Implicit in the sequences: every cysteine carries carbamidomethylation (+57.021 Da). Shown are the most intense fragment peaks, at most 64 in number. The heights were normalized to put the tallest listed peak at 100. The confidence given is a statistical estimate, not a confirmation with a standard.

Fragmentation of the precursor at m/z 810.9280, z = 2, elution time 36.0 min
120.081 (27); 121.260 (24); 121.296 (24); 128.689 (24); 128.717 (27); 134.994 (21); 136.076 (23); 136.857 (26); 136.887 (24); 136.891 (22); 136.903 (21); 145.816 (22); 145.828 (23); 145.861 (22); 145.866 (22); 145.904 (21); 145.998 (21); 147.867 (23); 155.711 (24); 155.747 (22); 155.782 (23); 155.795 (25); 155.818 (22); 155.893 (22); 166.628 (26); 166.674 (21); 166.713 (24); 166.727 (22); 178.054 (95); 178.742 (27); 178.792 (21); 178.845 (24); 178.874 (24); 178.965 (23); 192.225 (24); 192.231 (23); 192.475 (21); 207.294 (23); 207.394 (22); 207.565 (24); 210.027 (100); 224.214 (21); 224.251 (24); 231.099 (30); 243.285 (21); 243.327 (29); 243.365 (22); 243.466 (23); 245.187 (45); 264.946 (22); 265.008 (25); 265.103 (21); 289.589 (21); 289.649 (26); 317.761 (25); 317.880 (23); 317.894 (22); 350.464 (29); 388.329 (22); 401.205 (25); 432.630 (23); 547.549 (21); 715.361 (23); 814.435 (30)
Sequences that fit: {"IATDISNVFGQTELL": "likely"}
Fragment annotation: 245.187 y2; 401.205 b4; 715.361 b7; 814.435 b8; 120.081 immonium F

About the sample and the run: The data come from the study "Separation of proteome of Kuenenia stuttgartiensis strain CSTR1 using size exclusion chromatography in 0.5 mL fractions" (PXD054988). This one is from Candidatus Kuenenia stuttgartensis. Sample details: run type: fraction series; strain: CSTR1; material: cell extract; extract: size exclusion fraction F3 (0.5 mL); fraction: F3. Protein digestion was performed with trypsin. Fragmentation by HCD; spectra measured on Orbitrap Fusion.